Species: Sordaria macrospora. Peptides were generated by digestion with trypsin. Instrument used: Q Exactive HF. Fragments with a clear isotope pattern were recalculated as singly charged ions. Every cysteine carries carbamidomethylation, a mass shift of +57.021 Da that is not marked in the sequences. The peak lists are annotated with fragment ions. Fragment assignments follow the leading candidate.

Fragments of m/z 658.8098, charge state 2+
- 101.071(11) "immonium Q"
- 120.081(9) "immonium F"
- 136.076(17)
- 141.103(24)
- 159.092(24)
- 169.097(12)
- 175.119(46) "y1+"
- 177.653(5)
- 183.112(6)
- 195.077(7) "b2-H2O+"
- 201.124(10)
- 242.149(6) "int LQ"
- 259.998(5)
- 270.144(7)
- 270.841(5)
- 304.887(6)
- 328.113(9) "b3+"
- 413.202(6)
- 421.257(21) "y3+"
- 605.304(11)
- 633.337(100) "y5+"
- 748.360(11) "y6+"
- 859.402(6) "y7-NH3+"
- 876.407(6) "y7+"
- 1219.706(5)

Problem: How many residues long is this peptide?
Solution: It has 11 residues.

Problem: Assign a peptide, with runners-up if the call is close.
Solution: [Gln->pyro-Glu]-QTDLQDPDFVR (confident)